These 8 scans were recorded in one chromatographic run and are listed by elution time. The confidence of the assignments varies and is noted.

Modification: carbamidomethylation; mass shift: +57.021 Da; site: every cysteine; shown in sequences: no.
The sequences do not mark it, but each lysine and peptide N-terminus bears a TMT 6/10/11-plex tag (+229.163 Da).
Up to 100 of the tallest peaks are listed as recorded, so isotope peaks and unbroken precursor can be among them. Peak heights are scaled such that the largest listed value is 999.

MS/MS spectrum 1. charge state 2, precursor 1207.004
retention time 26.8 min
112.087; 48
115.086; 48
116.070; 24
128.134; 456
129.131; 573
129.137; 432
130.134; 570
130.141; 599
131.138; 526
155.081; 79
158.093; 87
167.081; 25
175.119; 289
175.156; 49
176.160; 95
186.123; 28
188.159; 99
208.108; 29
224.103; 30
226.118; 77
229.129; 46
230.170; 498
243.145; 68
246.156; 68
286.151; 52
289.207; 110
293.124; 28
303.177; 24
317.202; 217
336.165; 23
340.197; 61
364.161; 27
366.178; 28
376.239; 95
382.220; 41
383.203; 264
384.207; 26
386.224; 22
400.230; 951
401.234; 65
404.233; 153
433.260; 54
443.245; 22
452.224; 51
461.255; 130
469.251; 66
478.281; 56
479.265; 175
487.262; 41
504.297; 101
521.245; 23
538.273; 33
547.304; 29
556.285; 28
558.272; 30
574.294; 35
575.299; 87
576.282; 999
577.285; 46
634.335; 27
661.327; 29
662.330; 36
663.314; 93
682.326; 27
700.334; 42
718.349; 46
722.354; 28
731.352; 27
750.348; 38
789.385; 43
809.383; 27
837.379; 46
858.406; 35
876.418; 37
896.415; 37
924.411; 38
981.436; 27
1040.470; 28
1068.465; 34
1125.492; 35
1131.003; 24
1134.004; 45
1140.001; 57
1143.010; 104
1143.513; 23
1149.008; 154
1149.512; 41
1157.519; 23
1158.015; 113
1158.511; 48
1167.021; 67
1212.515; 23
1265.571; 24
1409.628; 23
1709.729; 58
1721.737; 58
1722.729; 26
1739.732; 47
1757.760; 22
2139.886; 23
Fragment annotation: 112.087 imm. R-NH3, 128.134 tag reporter, 129.131 tag reporter, 129.137 tag reporter, 130.134 tag reporter, 130.141 tag reporter, 131.138 tag reporter, 155.081 int(PG), 158.093 y1-NH3, 175.119 y1, 226.118 int(PGA), 229.129 y2-NH3, 230.170 whole tag, 246.156 y2, 286.151 y3-NH3, 289.207 a1, 303.177 y3, 317.202 b1, 376.239 a2, 382.220 y4-H2O, 383.203 y4-NH3, 384.207 y4-NH3 iso1, 386.224 b2-H2O, 400.230 y4, 401.234 y4 iso1, 404.233 b2, 433.260 a3, 443.245 b3-H2O, 461.255 b3, 469.251 y5-H2O, 487.262 y5, 556.285 y6-H2O, 558.272 b4-H2O, 574.294 y6, 576.282 b4, 577.285 b4 iso1, 661.327 y7, 663.314 b5, 700.334 y8-H2O, 718.349 y8, 789.385 y9, 858.406 y10-H2O, 876.418 y10, 1158.015 parent-H3PO4²⁺, 1158.511 parent-H3PO4²⁺ iso1, 1265.571 y15, 1409.628 y17, 1739.732 y21-H3PO4
What it could be:
1) SSGN[Deamidated]SS[Phospho]SSGSGSGSTSAGSSSPGAR: 40%
2) SSGNSSS[Phospho]SGSGSGSTSAGSSSPGAR selected as M+1: 30%
3) SSGNSSSS[Phospho]GSGSGSTSAGSSSPGAR selected as M+1: 15%

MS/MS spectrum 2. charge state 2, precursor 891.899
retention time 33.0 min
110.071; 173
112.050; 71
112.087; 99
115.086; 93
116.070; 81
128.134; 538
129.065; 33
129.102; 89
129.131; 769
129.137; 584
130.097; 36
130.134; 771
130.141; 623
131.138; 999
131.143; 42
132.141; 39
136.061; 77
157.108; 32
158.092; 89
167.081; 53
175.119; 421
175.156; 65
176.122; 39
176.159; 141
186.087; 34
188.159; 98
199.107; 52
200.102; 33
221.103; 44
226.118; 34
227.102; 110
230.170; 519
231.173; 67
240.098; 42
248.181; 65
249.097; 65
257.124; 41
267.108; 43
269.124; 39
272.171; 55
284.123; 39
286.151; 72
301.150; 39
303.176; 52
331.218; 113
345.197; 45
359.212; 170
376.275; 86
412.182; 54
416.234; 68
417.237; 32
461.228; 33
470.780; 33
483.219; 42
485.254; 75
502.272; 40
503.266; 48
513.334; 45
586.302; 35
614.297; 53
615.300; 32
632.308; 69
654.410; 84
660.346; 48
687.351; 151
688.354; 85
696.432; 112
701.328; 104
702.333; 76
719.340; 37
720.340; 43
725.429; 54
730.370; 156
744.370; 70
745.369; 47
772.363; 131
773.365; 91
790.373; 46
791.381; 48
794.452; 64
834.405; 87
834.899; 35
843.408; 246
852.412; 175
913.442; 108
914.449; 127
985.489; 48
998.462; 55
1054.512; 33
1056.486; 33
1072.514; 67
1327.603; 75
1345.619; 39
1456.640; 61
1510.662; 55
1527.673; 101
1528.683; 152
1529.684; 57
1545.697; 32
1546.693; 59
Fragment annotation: 112.087 imm. R-NH3, 128.134 tag reporter, 129.131 tag reporter, 129.137 tag reporter, 130.134 tag reporter, 130.141 tag reporter, 131.138 tag reporter, 131.143 tag reporter, 132.141 tag reporter iso1, 157.108 y1-H2O, 158.092 y1-NH3, 175.119 y1, 176.122 y1 iso1, 230.170 whole tag, 231.173 whole tag iso1, 257.124 int(GQA), 284.123 int(PEG), 286.151 y2-NH3, 303.176 y2, 331.218 a1, 359.212 b1, 412.182 int(PEGQ), 416.234 b2, 417.237 b2 iso1, 483.219 int(PEGQA), 485.254 b3-H2O, 502.272 y4, 503.266 b3, 614.297 b4-H2O, 615.300 b4-H2O iso1, 632.308 b4, 687.351 y6, 688.354 y6 iso1, 701.328 b5-H3PO4, 702.333 b5-H3PO4 iso1, 772.363 b6-H3PO4, 773.365 b6-H3PO4 iso1, 913.442 y8, 998.462 b8-H3PO4
What it could be:
1) EGSES[Phospho]APEGQAQQR: 90%
2) EGS[Phospho]ESAPEGQAQQR: 5%
PTMs: phosphorylation on S5 | Calculated monoisotopic mass: 1781.7784 Da | Stretches of unproven order: S5-A6, P7-E8, G9-Q10, A11-Q12

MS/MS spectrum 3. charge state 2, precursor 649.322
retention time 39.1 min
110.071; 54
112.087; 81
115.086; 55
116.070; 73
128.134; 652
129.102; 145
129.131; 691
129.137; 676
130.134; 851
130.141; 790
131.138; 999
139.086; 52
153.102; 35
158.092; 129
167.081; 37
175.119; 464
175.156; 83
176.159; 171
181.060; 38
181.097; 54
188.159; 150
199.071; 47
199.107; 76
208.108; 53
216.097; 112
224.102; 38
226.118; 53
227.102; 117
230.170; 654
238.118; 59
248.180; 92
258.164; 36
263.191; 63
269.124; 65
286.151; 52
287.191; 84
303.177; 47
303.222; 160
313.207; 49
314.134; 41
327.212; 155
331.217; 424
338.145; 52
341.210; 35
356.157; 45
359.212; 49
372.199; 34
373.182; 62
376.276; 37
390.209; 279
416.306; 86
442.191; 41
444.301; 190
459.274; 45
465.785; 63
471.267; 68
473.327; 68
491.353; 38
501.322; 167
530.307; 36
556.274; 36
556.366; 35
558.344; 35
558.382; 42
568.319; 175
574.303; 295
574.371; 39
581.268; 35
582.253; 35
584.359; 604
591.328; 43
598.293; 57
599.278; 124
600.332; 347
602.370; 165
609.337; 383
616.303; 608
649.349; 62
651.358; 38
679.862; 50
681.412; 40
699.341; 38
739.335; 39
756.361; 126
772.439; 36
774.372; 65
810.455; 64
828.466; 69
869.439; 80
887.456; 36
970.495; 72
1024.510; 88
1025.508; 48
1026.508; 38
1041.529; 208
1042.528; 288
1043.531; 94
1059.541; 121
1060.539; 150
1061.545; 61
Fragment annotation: 112.087 imm. R-NH3, 128.134 tag reporter, 129.131 tag reporter, 129.137 tag reporter, 130.134 tag reporter, 130.141 tag reporter, 131.138 tag reporter, 158.092 y1-NH3, 175.119 y1, 199.107 int(PE-CO), 216.097 int(SQ), 227.102 int(PE), 230.170 whole tag, 286.151 y2-NH3, 303.177 y2, 303.222 a1, 314.134 int(PES), 331.217 b1, 372.199 y3-H2O, 373.182 y3-NH3, 390.209 y3, 416.306 a2, 442.191 int(PESQ), 444.301 b2, 473.327 a3, 501.322 b3, 584.359 b4-H3PO4, 598.293 y5-H2O, 599.278 y5-NH3, 600.332 parent-H3PO4²⁺, 616.303 y5, 681.412 b5-H3PO4, 699.341 y6-H3PO4, 756.361 y7-H3PO4, 810.455 b6-H3PO4, 869.439 y8-H3PO4
What it could be:
1) TIGT[Phospho]PESQR: 99%
PTMs: phosphorylation on T4 | Calculated monoisotopic mass: 1296.6278 Da | Stretches of unproven order: P5-E6

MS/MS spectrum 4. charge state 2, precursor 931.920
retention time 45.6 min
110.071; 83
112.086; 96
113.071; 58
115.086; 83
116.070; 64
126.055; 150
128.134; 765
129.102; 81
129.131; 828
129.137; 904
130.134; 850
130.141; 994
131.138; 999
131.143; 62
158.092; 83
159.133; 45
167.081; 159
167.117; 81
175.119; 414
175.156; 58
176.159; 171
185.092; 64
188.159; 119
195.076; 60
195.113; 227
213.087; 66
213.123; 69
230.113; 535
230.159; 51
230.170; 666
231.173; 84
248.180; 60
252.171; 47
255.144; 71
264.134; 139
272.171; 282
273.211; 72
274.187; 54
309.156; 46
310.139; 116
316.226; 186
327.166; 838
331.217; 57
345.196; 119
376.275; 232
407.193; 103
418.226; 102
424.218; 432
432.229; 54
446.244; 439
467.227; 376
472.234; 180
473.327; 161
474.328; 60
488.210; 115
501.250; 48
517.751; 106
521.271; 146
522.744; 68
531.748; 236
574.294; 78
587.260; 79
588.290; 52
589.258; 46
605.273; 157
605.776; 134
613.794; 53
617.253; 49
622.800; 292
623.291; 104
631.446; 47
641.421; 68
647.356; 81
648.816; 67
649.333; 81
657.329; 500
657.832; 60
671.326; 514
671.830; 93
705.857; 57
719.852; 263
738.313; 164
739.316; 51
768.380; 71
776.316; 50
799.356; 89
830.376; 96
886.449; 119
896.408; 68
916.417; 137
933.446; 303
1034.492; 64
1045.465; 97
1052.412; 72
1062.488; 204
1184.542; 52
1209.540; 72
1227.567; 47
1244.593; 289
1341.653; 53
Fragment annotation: 112.086 imm. R-NH3, 128.134 tag reporter, 129.131 tag reporter, 129.137 tag reporter, 130.134 tag reporter, 130.141 tag reporter, 131.138 tag reporter, 131.143 tag reporter, 213.087 y2-NH3, 230.113 y2, 230.170 whole tag, 231.173 whole tag iso1, 309.156 y3-H2O, 310.139 y3-NH3, 327.166 y3, 331.217 b1, 407.193 y4-NH3, 424.218 y4, 446.244 b2, 488.210 int(DSRE), 521.271 y5, 522.744 b7-H2O²⁺, 531.748 b7²⁺, 588.290 b8²⁺, 622.800 b9-H3PO4²⁺, 671.326 b10-H3PO4²⁺, 671.830 b10-H3PO4²⁺ iso1, 719.852 b11-H3PO4²⁺, 768.380 b12-H3PO4²⁺, 916.417 b6-NH3, 1034.492 a7, 1045.465 b7-NH3, 1062.488 b7, 1244.593 b9-H3PO4, 1341.653 b10-H3PO4
What it could be:
1) TDSREDEIS[Phospho]PPPPN: 99%
PTMs: phosphorylation on S9 | Calculated monoisotopic mass: 1861.8298 Da | Stretches of unproven order: S3-E7, P13-N14

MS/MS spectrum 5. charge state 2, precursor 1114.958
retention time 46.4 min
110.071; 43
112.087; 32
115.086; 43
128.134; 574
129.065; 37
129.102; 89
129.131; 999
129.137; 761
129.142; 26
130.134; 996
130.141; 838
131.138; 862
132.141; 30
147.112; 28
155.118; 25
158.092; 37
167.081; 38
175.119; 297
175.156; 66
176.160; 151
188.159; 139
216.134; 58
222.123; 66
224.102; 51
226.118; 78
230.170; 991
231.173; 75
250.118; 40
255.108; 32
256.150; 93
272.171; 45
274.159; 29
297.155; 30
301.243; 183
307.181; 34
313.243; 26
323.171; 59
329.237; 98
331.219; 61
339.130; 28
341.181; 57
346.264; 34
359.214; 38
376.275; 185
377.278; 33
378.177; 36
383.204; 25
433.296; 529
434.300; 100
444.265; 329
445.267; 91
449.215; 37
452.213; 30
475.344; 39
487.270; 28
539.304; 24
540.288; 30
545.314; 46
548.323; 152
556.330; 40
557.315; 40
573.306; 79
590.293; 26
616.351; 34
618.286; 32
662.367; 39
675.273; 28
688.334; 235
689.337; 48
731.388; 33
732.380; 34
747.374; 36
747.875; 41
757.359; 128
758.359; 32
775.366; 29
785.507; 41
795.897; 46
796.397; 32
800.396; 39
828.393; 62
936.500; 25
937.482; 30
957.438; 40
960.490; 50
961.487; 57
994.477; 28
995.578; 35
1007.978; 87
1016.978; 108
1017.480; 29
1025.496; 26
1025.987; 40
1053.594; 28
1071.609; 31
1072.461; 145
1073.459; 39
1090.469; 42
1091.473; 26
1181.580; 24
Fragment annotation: 128.134 tag reporter, 129.131 tag reporter, 129.137 tag reporter, 129.142 tag reporter, 130.134 tag reporter, 130.141 tag reporter, 131.138 tag reporter, 132.141 tag reporter iso1, 230.170 whole tag, 231.173 whole tag iso1, 301.243 a1, 329.237 b1, 376.275 y1, 377.278 y1 iso1, 433.296 y2, 434.300 y2 iso1, 444.265 b2, 445.267 b2 iso1, 545.314 a3, 548.323 y3, 573.306 b3, 662.367 y4, 688.334 b4, 689.337 b4 iso1, 731.388 y5-H2O, 757.359 b5-H3PO4, 758.359 b5-H3PO4 iso1, 828.393 b6-H3PO4, 957.438 b7-H3PO4, 960.490 y7-H3PO4, 961.487 y7-H3PO4 iso1, 1072.461 b8-H3PO4, 1073.459 b8-H3PO4 iso1
What it could be:
1) VDEDS[Phospho]AEDT[Phospho]QSNDGK selected as M+1: 80%
2) VDEDS[Phospho]AEDTQS[Phospho]NDGK selected as M+1: 15%

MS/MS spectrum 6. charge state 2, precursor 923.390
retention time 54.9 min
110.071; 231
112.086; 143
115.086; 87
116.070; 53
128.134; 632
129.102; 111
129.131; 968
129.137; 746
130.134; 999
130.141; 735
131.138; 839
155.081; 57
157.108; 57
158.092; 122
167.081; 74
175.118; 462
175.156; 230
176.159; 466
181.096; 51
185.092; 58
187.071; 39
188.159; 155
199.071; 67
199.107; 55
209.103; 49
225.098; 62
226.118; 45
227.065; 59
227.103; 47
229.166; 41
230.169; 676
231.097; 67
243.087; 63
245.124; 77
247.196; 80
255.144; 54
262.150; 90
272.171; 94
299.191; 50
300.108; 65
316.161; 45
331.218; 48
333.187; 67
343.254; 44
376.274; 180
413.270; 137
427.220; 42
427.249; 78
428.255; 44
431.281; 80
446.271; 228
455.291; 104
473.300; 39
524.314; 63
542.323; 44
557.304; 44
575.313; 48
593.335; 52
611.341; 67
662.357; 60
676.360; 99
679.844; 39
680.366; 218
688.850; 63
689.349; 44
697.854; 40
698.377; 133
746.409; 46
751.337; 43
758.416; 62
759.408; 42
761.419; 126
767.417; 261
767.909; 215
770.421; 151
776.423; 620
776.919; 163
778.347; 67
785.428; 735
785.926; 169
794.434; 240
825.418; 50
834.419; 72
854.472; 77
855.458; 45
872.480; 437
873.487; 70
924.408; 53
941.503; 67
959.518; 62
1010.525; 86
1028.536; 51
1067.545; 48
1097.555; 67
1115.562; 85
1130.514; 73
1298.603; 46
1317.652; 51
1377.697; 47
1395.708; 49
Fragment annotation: 112.086 imm. R-NH3, 128.134 tag reporter, 129.131 tag reporter, 129.137 tag reporter, 130.134 tag reporter, 130.141 tag reporter, 131.138 tag reporter, 157.108 y1-H2O, 158.092 y1-NH3, 175.118 y1, 230.169 whole tag, 245.124 y2-NH3, 262.150 y2, 316.161 y3-NH3, 333.187 y3, 427.220 int(PVTE), 446.271 y4, 455.291 b2-H3PO4, 557.304 y5-H2O, 575.313 y5, 611.341 int(PVTELA), 676.360 y6, 854.472 y8-H2O, 855.458 y8-NH3, 872.480 y8, 873.487 y8 iso1, 941.503 y9-H3PO4, 1028.536 y10-H3PO4
What it could be:
1) S[Phospho]RS[Phospho]SS[Phospho]PVTELASR: 45%
2) S[Phospho]RSS[Phospho]S[Phospho]PVTELASR: 30%
3) SRS[Phospho]S[Phospho]S[Phospho]PVTELASR: 15%
4) S[Phospho]RS[Phospho]S[Phospho]SPVTELASR: 5%

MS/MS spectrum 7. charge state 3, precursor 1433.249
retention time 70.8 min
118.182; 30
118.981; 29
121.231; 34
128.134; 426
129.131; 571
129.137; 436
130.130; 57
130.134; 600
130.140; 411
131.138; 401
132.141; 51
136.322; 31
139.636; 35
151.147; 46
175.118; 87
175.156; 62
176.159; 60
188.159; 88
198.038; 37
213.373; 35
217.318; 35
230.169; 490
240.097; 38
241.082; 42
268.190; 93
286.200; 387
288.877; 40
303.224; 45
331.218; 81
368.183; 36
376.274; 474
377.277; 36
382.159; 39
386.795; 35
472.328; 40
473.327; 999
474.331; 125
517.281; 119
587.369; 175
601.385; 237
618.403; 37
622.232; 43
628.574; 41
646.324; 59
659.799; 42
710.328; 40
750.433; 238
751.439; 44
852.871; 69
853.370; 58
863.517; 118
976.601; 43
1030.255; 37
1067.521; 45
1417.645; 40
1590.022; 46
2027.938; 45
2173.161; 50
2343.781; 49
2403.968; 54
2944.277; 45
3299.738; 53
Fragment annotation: 128.134 tag reporter, 129.131 tag reporter, 129.137 tag reporter, 130.130 tag reporter, 130.134 tag reporter, 130.140 tag reporter, 131.138 tag reporter, 132.141 tag reporter iso1, 230.169 whole tag, 303.224 a1, 331.218 b1, 376.274 y1, 377.277 y1 iso1, 473.327 y2, 474.331 y2 iso1, 517.281 b3, 587.369 y3, 646.324 b4, 659.799 b9²⁺, 750.433 y4, 751.439 y4 iso1, 852.871 b12²⁺, 853.370 b12²⁺ iso1, 863.517 y5, 976.601 y6
What it could be:
1) TGEEREEEEEEQIS[Phospho]ES[Phospho]ES[Phospho]EDEENEIIYNPK: 70%

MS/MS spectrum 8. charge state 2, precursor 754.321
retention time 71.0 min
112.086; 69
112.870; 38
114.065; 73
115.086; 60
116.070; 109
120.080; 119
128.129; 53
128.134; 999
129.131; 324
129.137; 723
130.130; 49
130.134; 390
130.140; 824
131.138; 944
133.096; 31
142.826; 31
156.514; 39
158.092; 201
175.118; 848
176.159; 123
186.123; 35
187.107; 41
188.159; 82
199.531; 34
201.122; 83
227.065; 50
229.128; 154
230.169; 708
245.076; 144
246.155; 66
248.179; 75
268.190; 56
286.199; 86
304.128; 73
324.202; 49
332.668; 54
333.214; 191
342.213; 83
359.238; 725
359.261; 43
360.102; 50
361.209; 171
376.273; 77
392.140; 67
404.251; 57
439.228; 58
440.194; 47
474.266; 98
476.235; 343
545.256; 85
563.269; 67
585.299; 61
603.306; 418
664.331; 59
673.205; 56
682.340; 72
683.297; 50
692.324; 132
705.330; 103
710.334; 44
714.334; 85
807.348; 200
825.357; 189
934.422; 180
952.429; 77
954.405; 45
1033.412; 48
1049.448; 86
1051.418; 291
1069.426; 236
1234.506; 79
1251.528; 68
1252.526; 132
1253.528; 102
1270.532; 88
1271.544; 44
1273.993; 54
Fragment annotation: 112.086 imm. R-NH3, 120.080 imm. F, 128.129 tag reporter, 128.134 tag reporter, 129.131 tag reporter, 129.137 tag reporter, 130.130 tag reporter, 130.134 tag reporter, 130.140 tag reporter, 131.138 tag reporter, 158.092 y1-NH3, 175.118 y1, 227.065 int(DE-H2O), 229.128 y2-NH3, 230.169 whole tag, 245.076 int(DE), 246.155 y2, 333.214 a1, 342.213 y3-NH3, 359.238 y3, 360.102 int(DED), 361.209 b1, 474.266 y4, 476.235 b2, 545.256 b3-H3PO4, 585.299 y5-H2O, 603.306 y5, 692.324 b4-H3PO4, 705.330 parent-H3PO4²⁺, 807.348 b5-H3PO4, 934.422 y8-H3PO4, 1049.448 y9-H3PO4, 1051.418 b7-H3PO4
What it could be:
1) MDS[Phospho]FDEDLAR: 99%
PTMs: phosphorylation on S3 | Calculated monoisotopic mass: 1506.6265 Da | Stretches of unproven order: S3-D5

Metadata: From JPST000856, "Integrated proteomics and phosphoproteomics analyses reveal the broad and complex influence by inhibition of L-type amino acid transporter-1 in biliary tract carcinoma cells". Sample organism: Homo sapiens. The sample: strain: KKU-100; material: biliary tract cancer cells; extract: IMAC phosphopeptide enrichment. Protease for the digest: trypsin. The spectra were recorded on Q Exactive.